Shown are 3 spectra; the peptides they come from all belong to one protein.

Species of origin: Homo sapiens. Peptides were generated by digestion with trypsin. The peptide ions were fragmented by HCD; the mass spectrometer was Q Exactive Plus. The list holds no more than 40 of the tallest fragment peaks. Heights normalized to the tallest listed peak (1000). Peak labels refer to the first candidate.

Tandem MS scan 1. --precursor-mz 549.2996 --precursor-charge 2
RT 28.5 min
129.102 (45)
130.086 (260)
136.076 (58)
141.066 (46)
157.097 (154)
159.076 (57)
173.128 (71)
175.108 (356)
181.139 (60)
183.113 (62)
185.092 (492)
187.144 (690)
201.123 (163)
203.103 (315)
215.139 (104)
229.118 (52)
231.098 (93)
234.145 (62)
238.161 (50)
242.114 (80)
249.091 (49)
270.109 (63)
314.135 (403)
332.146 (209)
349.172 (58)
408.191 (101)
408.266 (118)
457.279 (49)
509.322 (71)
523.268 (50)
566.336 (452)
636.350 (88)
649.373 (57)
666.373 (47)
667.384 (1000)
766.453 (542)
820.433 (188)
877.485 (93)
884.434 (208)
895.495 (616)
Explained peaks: 181.139 [y1+ +R[+6.0201]], 238.161 [y2+ +G], 408.266 [y4+ +GL], 566.336 [y6+ +GT], 667.384 [y7+ +T], 766.453 [y8+ +V], 895.495 [y9+ +E], 203.103 [b2+ +TT], 332.146 [b3+ +E], 649.373 [y7-H2O+], 877.485 [y9-H2O+], 185.092 [b2-H2O+], 314.135 [b3-H2O+], 175.108 [a2+], 141.066 [TG-H2O internal], 159.076 [TG internal], 173.128 [VT-CO internal], 183.113 [VT-H2O internal], 201.123 [VT internal], 229.118 [EV internal], 231.098 [TE internal]
What it could be:
1. TTEVTGTGLGR[+6.0201], 0.99

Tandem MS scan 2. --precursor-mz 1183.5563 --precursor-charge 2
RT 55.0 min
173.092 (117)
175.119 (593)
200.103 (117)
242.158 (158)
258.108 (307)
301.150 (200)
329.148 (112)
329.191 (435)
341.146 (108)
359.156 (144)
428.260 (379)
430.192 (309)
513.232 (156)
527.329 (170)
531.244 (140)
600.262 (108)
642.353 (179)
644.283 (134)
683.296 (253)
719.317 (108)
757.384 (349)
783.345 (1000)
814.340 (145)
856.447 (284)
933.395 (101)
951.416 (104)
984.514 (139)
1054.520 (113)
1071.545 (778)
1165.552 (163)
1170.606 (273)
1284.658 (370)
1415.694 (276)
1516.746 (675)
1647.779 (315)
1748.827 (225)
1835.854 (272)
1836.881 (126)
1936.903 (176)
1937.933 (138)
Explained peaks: 242.158 [y2+ +SK[+8.0142]], 329.191 [y3+ +S], 428.260 [y4+ +V], 527.329 [y5+ +V], 642.353 [y6+ +D], 757.384 [y7+ +D], 856.447 [y8+ +V], 984.514 [y9+ +Q], 1071.545 [y10+ +S], 1170.606 [y11+ +V], 1284.658 [y12+ +N], 1415.694 [y13+ +M], 1516.746 [y14+ +T], 1647.779 [y15+ +M], 1748.827 [y16+ +T], 1835.854 [y17+ +S], 1936.903 [y18+ +T], 173.092 [b2+ +TA], 301.150 [b3+ +Q], 430.192 [b4+ +E], 531.244 [b5+ +T], 719.317 [b7+ +ST], 951.416 [b9+ +MT], 1054.520 [y10-NH3+], 513.232 [b5-H2O+], 600.262 [b6-H2O+], 933.395 [b9-H2O+], 200.103 [AQ internal], 258.108 [QE internal], 329.148 [AQE internal], 341.146 [QET-H2O internal], 359.156 [QET internal]
What it could be:
1. TAQETSTMTMNVSQVDDVVSSK[+8.0142], 0.99

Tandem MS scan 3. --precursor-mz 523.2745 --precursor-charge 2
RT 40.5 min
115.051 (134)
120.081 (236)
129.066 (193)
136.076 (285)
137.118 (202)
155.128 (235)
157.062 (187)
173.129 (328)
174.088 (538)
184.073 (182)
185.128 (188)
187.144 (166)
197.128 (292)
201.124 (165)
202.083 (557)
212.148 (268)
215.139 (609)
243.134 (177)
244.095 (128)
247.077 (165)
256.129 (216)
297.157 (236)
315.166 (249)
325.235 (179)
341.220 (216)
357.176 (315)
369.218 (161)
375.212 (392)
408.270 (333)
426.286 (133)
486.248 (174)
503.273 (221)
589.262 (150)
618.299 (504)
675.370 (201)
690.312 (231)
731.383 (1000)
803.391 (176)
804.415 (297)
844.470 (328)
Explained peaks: 155.128 [y1+ +K[+8.0142]], 212.148 [y2+ +G], 375.212 [y3+ +Y], 503.273 [y4+ +Q], 618.299 [y5+ +D], 731.383 [y6+ +L], 844.470 [y7+ +I], 202.083 [b2+ +NS], 315.166 [b3+ +I], 137.118 [y1-H2O+], 486.248 [y4-NH3+], 184.073 [b2-H2O+], 297.157 [b3-H2O+], 174.088 [a2+], 173.129 [SI-CO internal], 201.124 [SI internal], 244.095 [DQ internal], 357.176 [LDQ internal], 136.076 [immonium Y]
What it could be:
1. NSILDQYGK[+8.0142], 0.99

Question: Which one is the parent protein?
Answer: Protein ELYS (AHCTF1, Q8WYP5).